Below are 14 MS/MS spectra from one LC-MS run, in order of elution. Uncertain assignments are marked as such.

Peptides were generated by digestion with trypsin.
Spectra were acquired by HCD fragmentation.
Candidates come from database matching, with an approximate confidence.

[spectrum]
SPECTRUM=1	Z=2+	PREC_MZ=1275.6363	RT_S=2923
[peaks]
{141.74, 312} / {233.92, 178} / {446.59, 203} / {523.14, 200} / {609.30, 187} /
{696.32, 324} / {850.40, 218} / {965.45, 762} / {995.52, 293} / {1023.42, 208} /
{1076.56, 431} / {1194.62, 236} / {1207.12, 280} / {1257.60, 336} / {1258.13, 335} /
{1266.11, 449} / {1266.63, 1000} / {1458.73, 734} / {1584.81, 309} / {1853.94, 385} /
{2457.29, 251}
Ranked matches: {"HSSSPLSPGGPTHLTKPTTTSSSER as its M+1 isotope": 0.60}
Precursor neutral mass: 2549.258 Da (M+1 peak)
Peaks accounted for:
609.30  b6
696.32  b7
850.40  b9
965.45  y9
1266.11  p-H2O++
1266.63  p-NH3++
1584.81  b16
1853.94  y18

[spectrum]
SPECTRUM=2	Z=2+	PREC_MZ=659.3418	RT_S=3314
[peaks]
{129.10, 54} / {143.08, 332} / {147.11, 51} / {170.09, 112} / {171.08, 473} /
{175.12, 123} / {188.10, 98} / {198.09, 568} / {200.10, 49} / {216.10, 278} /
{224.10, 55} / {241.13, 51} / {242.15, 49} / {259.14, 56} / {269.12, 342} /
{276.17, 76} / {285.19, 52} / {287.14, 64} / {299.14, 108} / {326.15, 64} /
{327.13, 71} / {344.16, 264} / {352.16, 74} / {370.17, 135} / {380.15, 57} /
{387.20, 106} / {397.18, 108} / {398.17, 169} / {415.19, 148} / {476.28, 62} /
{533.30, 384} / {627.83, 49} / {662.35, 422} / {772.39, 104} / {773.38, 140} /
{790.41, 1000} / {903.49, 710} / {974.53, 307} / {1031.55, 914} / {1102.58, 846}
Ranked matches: {"(+57.02)-GTAGAIQEGSITR": 0.45}
Precursor neutral mass: 1316.669 Da
Peaks accounted for:
175.12  y1
188.10  a2
198.09  b2-H2O
200.10  int(AGA)
216.10  b2
242.15  int(IQ)
259.14  a3
269.12  b3-H2O
276.17  y2
287.14  b3
326.15  b4-H2O
344.16  b4
387.20  a5
397.18  b5-H2O
415.19  b5
476.28  y4
533.30  y5
662.35  y6
772.39  y7-H2O
773.38  y7-NH3
790.41  y7
903.49  y8
974.53  y9
1031.55  y10
1102.58  y11

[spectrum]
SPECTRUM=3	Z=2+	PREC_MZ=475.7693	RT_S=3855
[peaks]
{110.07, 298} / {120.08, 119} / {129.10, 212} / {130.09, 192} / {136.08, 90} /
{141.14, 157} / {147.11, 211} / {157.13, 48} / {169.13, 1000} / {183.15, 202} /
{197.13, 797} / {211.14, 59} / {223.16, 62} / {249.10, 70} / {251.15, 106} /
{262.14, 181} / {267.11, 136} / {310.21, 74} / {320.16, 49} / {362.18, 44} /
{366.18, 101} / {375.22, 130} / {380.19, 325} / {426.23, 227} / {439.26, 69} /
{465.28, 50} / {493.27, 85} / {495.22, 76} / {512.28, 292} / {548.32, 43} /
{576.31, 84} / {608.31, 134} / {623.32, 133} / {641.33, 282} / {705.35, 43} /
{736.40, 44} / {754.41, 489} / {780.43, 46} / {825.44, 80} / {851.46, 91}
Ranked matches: {"(+26.02)-VAIEHLDK": 0.75}
Precursor neutral mass: 949.524 Da
Peaks accounted for:
110.07  H immonium
129.10  y1-H2O
130.09  y1-NH3
147.11  y1
169.13  a2
197.13  b2
223.16  int(HL-CO)
249.10  int(EH-H2O)
251.15  int(HL)
262.14  y2
267.11  int(EH)
310.21  b3
362.18  int(IEH-H2O)
366.18  int(HLD)
375.22  y3
380.19  int(IEH)
439.26  b4
493.27  int(IEHL)
495.22  int(EHLD)
512.28  y4
548.32  a5
576.31  b5
623.32  y5-H2O
641.33  y5
736.40  y6-H2O
754.41  y6
825.44  y7

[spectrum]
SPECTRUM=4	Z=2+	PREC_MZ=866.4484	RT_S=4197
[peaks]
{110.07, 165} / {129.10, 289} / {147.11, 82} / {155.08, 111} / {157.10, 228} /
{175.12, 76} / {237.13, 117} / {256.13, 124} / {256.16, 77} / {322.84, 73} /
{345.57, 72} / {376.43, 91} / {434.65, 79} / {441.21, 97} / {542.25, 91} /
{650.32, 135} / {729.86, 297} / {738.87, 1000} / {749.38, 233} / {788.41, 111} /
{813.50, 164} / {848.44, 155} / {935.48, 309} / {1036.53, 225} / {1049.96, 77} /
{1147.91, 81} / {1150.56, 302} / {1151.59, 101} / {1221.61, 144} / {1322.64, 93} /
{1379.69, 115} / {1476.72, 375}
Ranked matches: {"GVVPGTANTSVVTSGETR": 0.99}
Chemical formula: C71H122N22O28
Explained intensity: 81%
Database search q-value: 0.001
Precursor neutral mass: 1730.882 Da
Peaks accounted for:
129.10  a2
155.08  int(PG)
157.10  b2
175.12  y1
256.13  int(PGT)
256.16  b3
441.21  int(PGTAN)
542.25  int(PGTANT)
650.32  y6
729.86  y15-H2O++
738.87  y15++
749.38  y7
788.41  y16++
848.44  y8
935.48  y9
1036.53  y10
1150.56  y11
1221.61  y12
1322.64  y13
1379.69  y14
1476.72  y15

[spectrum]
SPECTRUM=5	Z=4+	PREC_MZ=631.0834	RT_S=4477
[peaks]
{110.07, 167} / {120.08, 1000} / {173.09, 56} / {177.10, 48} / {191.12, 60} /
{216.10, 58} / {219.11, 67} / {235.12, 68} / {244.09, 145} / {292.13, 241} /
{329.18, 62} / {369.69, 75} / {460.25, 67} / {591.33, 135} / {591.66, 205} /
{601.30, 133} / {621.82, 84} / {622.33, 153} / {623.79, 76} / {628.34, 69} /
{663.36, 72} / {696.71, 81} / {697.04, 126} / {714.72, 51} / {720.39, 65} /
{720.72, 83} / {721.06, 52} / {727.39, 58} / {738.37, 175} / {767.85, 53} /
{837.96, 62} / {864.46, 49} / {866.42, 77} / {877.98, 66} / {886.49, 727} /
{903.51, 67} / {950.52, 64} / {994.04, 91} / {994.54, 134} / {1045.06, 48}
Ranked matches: {"SGFAATSQPGPR(+28.03)LPFIQHSQNPR": 0.35}
Precursor neutral mass: 2520.304 Da
Peaks accounted for:
110.07  H immonium
120.08  F immonium
173.09  int(AT)
191.12  int(FA-CO)
216.10  int(SQ)
219.11  int(FA)
292.13  b3
369.69  y6++
591.33  y15+++
591.66  y15+++ 13C
601.30  y5
696.71  y18+++
697.04  y18+++ 13C
720.39  y19+++
738.37  y6
837.96  y14++
866.42  y7
877.98  y15-NH3++
886.49  y15++
950.52  y16++
994.04  y17++
994.54  y17++ 13C

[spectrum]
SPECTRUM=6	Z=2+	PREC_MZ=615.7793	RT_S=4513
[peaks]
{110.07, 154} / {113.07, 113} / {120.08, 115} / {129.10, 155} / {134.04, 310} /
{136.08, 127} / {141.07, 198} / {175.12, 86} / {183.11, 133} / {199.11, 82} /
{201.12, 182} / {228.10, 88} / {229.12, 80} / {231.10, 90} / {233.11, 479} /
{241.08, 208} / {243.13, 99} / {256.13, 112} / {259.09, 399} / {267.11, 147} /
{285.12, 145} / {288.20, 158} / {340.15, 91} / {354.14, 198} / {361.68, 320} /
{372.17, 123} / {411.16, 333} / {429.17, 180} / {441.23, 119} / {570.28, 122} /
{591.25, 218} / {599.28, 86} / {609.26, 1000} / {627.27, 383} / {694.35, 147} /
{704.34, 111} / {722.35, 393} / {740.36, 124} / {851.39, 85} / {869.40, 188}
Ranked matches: {"(+26.02)-GGSGSGPTIEEVD": 0.90}
Explained intensity: 75%
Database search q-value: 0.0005
Precursor neutral mass: 1229.544 Da
Peaks accounted for:
113.07  a2
134.04  y1
141.07  b2
199.11  int(PT)
201.12  int(EV-CO)
228.10  b3
229.12  int(EV)
231.10  int(EE-CO)
233.11  y2
241.08  int(EE-H2O)
243.13  int(IE)
256.13  int(GPT)
259.09  int(EE)
267.11  b4-H2O
285.12  b4
354.14  b5-H2O
411.16  b6-H2O
429.17  b6
441.23  int(PTIE)
570.28  int(PTIEE)
599.28  a8
609.26  b8-H2O
627.27  b8
722.35  b9-H2O
740.36  b9
851.39  b10-H2O
869.40  b10

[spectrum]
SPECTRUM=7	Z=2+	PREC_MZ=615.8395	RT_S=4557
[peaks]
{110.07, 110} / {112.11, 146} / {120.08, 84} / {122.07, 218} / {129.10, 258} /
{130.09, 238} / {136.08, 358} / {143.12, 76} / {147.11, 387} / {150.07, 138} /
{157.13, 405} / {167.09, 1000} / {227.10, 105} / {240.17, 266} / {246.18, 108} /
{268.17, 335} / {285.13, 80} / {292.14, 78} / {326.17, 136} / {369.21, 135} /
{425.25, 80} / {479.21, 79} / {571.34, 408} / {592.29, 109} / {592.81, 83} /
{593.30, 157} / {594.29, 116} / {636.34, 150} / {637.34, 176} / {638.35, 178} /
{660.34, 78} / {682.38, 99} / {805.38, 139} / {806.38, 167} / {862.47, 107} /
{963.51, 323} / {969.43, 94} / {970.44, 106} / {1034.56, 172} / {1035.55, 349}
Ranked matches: {"(+26.02)-LQTYQPEVVK": 0.90}
Explained intensity: 43%
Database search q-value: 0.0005
Precursor neutral mass: 1229.664 Da
Peaks accounted for:
112.11  a1
129.10  y1-H2O
130.09  y1-NH3
136.08  Y immonium
147.11  y1
240.17  a2
246.18  y2
268.17  b2
326.17  int(PEV)
369.21  b3
571.34  y5
660.34  b5
682.38  y6-NH3
862.47  y7
963.51  y8

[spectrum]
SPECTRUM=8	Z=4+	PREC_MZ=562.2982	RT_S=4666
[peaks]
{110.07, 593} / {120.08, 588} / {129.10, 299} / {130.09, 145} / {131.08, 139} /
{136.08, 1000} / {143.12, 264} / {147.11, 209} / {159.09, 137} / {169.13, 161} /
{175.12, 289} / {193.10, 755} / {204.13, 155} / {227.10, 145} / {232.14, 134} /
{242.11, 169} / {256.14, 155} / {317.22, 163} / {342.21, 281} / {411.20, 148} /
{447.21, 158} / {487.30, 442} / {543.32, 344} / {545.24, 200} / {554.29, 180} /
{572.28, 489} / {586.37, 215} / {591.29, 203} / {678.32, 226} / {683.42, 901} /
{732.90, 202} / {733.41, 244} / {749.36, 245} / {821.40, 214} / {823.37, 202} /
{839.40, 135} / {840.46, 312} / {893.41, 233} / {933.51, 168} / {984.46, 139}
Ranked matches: {"(+26.02)-SQELHLRPESHSYLPELGK": 0.35}
Precursor neutral mass: 2245.164 Da
Peaks accounted for:
110.07  H immonium
129.10  y1-H2O
130.09  y1-NH3
136.08  Y immonium
147.11  y1
204.13  y2
242.11  b2
317.22  y3
543.32  y5

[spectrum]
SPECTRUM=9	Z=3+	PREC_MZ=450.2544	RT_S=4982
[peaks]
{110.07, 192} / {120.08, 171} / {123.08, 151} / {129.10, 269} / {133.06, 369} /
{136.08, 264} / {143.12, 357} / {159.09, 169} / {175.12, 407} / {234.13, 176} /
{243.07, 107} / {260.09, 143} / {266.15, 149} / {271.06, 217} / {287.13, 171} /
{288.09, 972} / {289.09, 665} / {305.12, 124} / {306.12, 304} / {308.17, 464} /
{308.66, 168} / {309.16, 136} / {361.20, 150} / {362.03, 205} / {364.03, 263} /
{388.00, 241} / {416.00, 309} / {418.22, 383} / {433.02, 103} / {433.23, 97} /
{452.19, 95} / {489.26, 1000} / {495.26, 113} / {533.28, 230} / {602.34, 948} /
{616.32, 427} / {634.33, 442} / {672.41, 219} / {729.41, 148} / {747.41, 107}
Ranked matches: {"(+57.02)-IHPQTIIAGWR": 0.65, "IH(+57.02)PQTIIAGWR": 0.05}
Positional isomers that this scan does not fully resolve.
Precursor neutral mass: 1347.741 Da
Peaks accounted for (top candidate):
110.07  H immonium
143.12  a1
159.09  W immonium
175.12  y1
308.17  b2
308.66  b5-H2O++
361.20  y2
418.22  y3
489.26  y4
533.28  b4
602.34  y5
616.32  b5-H2O
634.33  b5
729.41  b6-H2O
747.41  b6

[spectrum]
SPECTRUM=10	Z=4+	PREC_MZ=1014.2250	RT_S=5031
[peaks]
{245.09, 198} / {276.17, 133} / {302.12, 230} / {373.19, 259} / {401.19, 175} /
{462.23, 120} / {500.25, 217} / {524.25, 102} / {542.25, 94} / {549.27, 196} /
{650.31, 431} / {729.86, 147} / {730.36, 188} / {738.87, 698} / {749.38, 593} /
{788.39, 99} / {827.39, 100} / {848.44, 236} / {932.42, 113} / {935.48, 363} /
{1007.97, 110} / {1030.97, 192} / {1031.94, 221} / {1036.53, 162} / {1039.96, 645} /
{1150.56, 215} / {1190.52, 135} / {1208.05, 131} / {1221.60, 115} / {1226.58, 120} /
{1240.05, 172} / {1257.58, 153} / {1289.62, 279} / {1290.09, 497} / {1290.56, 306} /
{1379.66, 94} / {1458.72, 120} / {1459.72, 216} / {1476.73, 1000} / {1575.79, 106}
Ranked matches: {"ALMGSFDDKVEDHGVVM(+31.99)SQPM(+15.99)GVVPGTANTSVVTSGETR": 0.25, "ALM(+31.99)GSFDDKVEDHGVVMSQPM(+15.99)GVVPGTANTSVVTSGETR": 0.05}
Positional isomers that this scan does not fully resolve.
Precursor neutral mass: 4052.871 Da
Peaks accounted for (top candidate):
245.09  int(PM(+15.99))
276.17  y2
302.12  int(PM(+15.99)G)
373.19  b4
401.19  int(PM(+15.99)GV)
462.23  y4
500.25  int(PM(+15.99)GVV)
524.25  b10-NH3++
542.25  int(PGTANT)
549.27  y5
650.31  y6
729.86  y15-H2O++
730.36  y15-NH3++
738.87  y15++
749.38  y7
788.39  y16++
848.44  y8
932.42  b17++
935.48  y9
1030.97  b19-H2O++
1036.53  y10
1039.96  b19++
1150.56  y11
1190.52  b22++
1221.60  y12
1240.05  b23++
1290.56  b12-H2O
1379.66  y14
1458.72  y15-H2O
1459.72  y15-NH3
1476.73  y15
1575.79  y16

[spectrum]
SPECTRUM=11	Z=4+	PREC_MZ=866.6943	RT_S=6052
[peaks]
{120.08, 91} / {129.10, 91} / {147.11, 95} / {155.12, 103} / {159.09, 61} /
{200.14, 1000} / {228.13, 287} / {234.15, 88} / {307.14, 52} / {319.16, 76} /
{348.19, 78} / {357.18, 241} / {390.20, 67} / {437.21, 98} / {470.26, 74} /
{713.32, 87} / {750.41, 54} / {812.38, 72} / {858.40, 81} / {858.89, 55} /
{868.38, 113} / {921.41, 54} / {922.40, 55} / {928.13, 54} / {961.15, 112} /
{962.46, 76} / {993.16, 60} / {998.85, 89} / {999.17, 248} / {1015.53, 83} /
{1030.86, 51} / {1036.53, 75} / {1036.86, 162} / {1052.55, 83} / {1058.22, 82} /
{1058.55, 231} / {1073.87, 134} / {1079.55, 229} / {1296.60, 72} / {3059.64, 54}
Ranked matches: {"(+57.02)-GIEILTDM(+15.99)SRPVELSDRETLLNSATTSLNSK": 0.40}
Precursor neutral mass: 3462.748 Da
Peaks accounted for:
129.10  y1-H2O
147.11  y1
200.14  a2
228.13  b2
234.15  y2
348.19  y3
357.18  b3
470.26  b4
750.41  y7
961.15  y26+++
998.85  y27+++
999.17  y27+++ 13C
1036.53  y28+++
1036.86  y28+++ 13C
1079.55  y29+++

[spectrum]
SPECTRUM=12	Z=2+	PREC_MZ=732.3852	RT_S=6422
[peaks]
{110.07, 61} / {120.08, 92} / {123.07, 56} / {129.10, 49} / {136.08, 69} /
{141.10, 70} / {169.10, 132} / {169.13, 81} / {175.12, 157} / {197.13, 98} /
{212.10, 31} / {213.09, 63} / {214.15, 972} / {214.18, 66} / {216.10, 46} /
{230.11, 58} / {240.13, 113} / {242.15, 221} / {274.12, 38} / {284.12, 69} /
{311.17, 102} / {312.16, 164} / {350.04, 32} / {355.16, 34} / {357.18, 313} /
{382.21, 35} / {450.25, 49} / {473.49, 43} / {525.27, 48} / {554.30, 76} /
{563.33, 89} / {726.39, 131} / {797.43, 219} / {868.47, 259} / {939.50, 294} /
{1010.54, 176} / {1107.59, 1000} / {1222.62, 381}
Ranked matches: {"(+57.02)-ALDPAAAAYLFQR": 0.65}
Precursor neutral mass: 1462.756 Da
Peaks accounted for:
120.08  F immonium
136.08  Y immonium
141.10  int(PA-CO)
169.10  int(PA)
175.12  y1
213.09  int(DP)
214.15  a2
240.13  int(PAA)
242.15  b2
284.12  int(DPA)
311.17  int(PAAA)
355.16  int(DPAA)
357.18  b3
382.21  int(PAAAA)
450.25  y3
525.27  b5
554.30  y10++
563.33  y4
726.39  y5
797.43  y6
868.47  y7
939.50  y8
1010.54  y9
1107.59  y10
1222.62  y11

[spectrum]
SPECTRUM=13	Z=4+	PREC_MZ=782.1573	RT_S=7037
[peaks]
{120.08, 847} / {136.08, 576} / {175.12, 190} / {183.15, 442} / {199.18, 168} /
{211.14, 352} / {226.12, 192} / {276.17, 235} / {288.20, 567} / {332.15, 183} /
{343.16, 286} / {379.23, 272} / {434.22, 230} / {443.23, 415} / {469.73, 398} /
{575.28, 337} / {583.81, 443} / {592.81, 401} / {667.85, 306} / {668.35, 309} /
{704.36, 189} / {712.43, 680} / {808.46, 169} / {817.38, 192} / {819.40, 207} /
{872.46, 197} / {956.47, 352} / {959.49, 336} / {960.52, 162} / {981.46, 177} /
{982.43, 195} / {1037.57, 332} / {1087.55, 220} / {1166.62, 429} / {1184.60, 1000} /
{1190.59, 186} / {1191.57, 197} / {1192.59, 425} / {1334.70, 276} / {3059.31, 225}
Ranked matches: {"(+57.02)-HHPQQLSAPLPAPLYSFPGASC(+57.02)PVLDLR": 0.30, "HH(+57.02)PQQLSAPLPAPLYSFPGASC(+57.02)PVLDLR": 0.05}
Positional isomers that this scan does not fully resolve.
Precursor neutral mass: 3124.600 Da
Peaks accounted for (top candidate):
120.08  F immonium
136.08  Y immonium
175.12  y1
183.15  int(PL-CO)
211.14  int(PL)
226.12  int(PQ)
288.20  y2
332.15  b2
343.16  b5++
379.23  int(APLP)
434.22  b7-H2O++
443.23  b7++
469.73  b8-H2O++
583.81  b10++
592.81  y11++
667.85  b12++
668.35  b12++ 13C
712.43  y6
872.46  y7
956.47  b8
959.49  y8
1087.55  y10
1166.62  b10
1184.60  y11
1334.70  b12

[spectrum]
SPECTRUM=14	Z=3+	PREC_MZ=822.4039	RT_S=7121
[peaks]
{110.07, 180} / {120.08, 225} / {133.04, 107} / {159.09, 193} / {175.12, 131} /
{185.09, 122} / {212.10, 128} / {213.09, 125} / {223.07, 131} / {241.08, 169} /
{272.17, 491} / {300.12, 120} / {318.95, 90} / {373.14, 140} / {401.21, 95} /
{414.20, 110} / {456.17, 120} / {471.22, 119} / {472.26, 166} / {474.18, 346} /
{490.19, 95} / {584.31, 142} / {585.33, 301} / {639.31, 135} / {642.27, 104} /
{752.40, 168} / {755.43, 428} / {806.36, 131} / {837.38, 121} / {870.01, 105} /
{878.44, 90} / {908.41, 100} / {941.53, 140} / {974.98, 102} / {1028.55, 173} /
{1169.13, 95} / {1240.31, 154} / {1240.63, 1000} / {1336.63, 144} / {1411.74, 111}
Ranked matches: {"(+42.01)-ESNTPAPSTQGLPDSWGIIAEPR": 0.85}
Chemical formula: C107H165N29O38
Explained intensity: 66%
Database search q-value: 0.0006
Precursor neutral mass: 2464.190 Da
Peaks accounted for:
159.09  W immonium
175.12  y1
185.09  int(PS)
213.09  int(PD)
241.08  b2-H2O
272.17  y2
300.12  int(PDS)
373.14  b3
401.21  y3
414.20  int(PSTQ)
456.17  b4-H2O
471.22  int(PSTQG)
472.26  y4
474.18  b4
584.31  int(PSTQGL)
585.33  y5
642.27  b6
755.43  y7
941.53  y8
1028.55  y9
1240.63  y11